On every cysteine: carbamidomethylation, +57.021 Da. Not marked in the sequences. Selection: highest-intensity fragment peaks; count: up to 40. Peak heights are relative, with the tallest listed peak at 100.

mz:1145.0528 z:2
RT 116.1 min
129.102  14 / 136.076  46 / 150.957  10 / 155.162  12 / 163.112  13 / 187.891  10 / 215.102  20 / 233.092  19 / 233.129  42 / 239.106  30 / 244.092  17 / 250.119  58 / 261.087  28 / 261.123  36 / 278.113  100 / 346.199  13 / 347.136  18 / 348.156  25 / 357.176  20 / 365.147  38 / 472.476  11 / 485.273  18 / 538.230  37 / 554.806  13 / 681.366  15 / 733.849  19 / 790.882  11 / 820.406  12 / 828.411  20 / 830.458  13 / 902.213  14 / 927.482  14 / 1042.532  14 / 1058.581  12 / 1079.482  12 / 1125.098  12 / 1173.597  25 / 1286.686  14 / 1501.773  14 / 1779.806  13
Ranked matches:
- NYSPYYNTIDDLKDQIVDL: very high, 99%
Chemical formula: C103H153N23O36 | Calculated mass: 2288.0849 Da | Precursor mass error: +2.7 ppm | Bonds covered: 9 of 18 | Protein: Keratin, type I cytoskeletal 9 (KRT9, P35527) | Neutral mass: 2288.091 Da | Specificity: one end was not made by the enzyme
What each peak is:
mz,ion
278.113,b2
250.119,a2
136.076,immonium Y
233.129,internal PY-CO
365.147,b3
538.230,internal PYYN
261.123,internal PY
261.087,b2-NH3
348.156,internal YSP
1173.597,y10
215.102,internal VD
357.176,internal DQI
485.273,internal LKDQ
347.136,b3-H2O
244.092,internal DQ
1501.773,y13
1286.686,y11
830.458,y7
346.199,y3
1058.581,y9
1079.482,b18++

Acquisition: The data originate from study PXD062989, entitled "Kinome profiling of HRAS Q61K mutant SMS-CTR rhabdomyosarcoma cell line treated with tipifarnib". Biological source: Homo sapiens. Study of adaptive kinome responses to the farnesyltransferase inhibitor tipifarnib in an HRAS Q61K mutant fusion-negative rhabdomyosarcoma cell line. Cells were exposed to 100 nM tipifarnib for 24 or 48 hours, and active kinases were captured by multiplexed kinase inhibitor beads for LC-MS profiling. Recorded for this sample: strain: SMS-CTR; material: rhabdomyosarcoma cell line; genotype: HRAS Q61K mutant; extract: multiplexed kinase inhibitor bead enrichment. The enzyme used for digestion was trypsin. The spectra come from Q Exactive HF, and fragmentation was by HCD.